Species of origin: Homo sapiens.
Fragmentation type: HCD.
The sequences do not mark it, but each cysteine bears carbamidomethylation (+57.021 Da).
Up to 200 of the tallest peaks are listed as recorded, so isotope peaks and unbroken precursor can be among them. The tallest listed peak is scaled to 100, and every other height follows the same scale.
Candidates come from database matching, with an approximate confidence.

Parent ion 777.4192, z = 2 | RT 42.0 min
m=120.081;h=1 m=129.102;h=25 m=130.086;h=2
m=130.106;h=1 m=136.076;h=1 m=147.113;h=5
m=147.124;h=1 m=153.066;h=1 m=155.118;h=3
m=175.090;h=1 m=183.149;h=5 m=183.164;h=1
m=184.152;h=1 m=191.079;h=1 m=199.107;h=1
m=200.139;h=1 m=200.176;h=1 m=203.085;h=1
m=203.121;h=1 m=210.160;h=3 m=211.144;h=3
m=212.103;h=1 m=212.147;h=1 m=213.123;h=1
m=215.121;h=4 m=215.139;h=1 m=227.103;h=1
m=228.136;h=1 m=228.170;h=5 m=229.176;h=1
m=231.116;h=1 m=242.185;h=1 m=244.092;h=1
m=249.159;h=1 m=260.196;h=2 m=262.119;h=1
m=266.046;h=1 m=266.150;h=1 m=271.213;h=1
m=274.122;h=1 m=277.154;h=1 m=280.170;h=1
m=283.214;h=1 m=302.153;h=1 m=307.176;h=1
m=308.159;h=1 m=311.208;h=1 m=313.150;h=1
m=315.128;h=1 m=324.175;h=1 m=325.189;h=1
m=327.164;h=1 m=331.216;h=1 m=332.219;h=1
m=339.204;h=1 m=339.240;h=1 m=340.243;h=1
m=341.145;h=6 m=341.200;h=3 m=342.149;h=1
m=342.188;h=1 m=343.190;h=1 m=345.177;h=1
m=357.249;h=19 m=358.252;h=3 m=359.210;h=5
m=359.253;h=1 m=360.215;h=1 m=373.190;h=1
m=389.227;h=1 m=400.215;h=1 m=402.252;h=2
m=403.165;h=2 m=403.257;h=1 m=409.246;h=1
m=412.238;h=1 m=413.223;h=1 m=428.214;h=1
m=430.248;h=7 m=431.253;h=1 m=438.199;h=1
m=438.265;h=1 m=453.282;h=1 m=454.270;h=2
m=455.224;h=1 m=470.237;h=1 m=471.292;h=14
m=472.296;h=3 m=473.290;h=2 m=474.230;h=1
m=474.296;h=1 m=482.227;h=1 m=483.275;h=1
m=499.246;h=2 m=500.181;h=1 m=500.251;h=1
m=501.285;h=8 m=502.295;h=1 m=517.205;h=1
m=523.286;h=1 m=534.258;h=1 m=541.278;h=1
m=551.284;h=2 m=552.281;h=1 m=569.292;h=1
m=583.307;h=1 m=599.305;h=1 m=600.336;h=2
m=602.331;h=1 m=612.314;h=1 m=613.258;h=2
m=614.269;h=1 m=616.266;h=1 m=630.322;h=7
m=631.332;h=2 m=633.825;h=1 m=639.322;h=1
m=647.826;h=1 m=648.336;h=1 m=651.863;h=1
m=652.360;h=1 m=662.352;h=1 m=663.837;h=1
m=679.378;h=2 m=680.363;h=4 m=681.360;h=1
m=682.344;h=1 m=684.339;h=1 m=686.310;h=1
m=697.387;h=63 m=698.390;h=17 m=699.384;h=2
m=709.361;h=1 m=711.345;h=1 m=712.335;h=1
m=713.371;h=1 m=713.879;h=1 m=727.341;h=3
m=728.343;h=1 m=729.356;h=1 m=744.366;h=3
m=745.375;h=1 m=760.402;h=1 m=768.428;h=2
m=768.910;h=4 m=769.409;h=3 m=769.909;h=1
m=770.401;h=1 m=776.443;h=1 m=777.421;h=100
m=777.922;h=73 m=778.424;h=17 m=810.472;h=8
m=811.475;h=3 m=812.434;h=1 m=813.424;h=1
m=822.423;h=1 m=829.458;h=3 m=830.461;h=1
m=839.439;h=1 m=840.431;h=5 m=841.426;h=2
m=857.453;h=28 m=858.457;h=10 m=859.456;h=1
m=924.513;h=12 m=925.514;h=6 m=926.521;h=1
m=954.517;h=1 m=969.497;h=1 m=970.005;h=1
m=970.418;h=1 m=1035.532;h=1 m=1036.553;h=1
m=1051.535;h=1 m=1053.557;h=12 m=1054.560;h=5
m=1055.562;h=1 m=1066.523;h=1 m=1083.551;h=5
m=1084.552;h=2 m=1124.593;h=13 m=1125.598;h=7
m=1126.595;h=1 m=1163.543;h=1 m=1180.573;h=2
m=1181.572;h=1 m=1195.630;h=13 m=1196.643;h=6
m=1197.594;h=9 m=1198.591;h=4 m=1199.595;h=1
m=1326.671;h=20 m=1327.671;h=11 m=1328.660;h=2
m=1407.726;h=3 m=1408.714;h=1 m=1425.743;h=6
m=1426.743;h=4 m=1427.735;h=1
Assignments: 147.113 (y1), 260.196 (y2), 357.249 (y3), 471.292 (y4), 600.336 (y5), 697.387 (y6), 810.472 (y7), 924.513 (y8), 1053.557 (y9), 1124.593 (y10), 1195.630 (y11), 1326.671 (y12), 663.837 (y12^2), 1425.743 (y13), 713.371 (y13^2), 228.170 (b2), 359.210 (b3), 430.248 (b4), 501.285 (b5), 630.322 (b6), 744.366 (b7), 857.453 (b8), 1083.551 (b10), 1197.594 (b11), 599.305 (b11^2), 647.826 (b12^2), 1407.726 (b13), 129.102 (y1-H2O), 130.086 (y1-NH3), 242.185 (y2-H2O), 339.240 (y3-H2O), 453.282 (y4-H2O), 454.270 (y4-NH3), 583.307 (y5-NH3), 679.378 (y6-H2O), 680.363 (y6-NH3), 210.160 (b2-H2O), 211.144 (b2-NH3), 341.200 (b3-H2O), 342.188 (b3-NH3), 412.238 (b4-H2O), 413.223 (b4-NH3), 483.275 (b5-H2O), 612.314 (b6-H2O), 727.341 (b7-NH3), 839.439 (b8-H2O), 840.431 (b8-NH3), 1066.523 (b10-NH3), 1180.573 (b11-NH3), 200.176 (a2), 331.216 (a3), 402.252 (a4), 473.290 (a5), 602.331 (a6), 829.458 (a8), 1055.562 (a10), 768.910 (precursor-NH3^2), 777.421 (precursor^2), 175.090 (MA-CO internal), 199.107 (PE-CO internal), 200.139 (NI-CO internal), 203.085 (MA internal), 203.121 (VM-CO internal), 212.103 (NP internal), 227.103 (PE internal), 228.136 (NI internal), 231.116 (VM internal), 244.092 (EN internal), 274.122 (MAA internal), 302.153 (VMA internal), 315.128 (AEN internal), 325.189 (NIP internal), 341.145 (PEN internal), 373.190 (VMAA internal), 403.165 (MAAE internal), 428.214 (AENI internal), 438.199 (PENP internal), 551.284 (PENPL internal), 130.106 (y1-H2O M+1), 212.147 (b2-NH3 M+1), 229.176 (b2 M+1), 332.219 (a3 M+1), 340.243 (y3-H2O M+1), 342.149 (PEN internal M+1), 343.190 (b3-NH3 M+1), 358.252 (y3 M+1), 359.253 (y3 M+2), 360.215 (b3 M+1), 403.257 (a4 M+1), 431.253 (b4 M+1), 472.296 (y4 M+1), 474.296 (a5 M+1), 698.390 (y6 M+1), 713.879 (y13^2 M+1), 728.343 (b7-NH3 M+1), 745.375 (b7 M+1), 769.409 (precursor-NH3^2 M+1), 769.909 (precursor-NH3^2 M+2), 777.922 (precursor^2 M+1), 778.424 (precursor^2 M+2), 811.475 (y7 M+1), 830.461 (a8 M+1), 858.457 (b8 M+1), 859.456 (b8 M+2), 925.514 (y8 M+1), 926.521 (y8 M+2), 1054.560 (y9 M+1), 1084.552 (b10 M+1), 1125.598 (y10 M+1), 1126.595 (y10 M+2), 1181.572 (b11-NH3 M+1), 1196.643 (y11 M+1), 1198.591 (b11 M+1), 1199.595 (b11 M+2), 1327.671 (y12 M+1), 1426.743 (y13 M+1), 1427.735 (y13 M+2)
Shortlist:
  KVMAAENIPENPLK - near certain, 99%
Mods: none
Cleavages seen: 13 of 13
From protein: Signal transducer and activator of transcription 1-alpha/beta (STAT1, P42224)
Residues: 652-665
Protein's organism: Homo sapiens
Observed mass: 1552.824 Da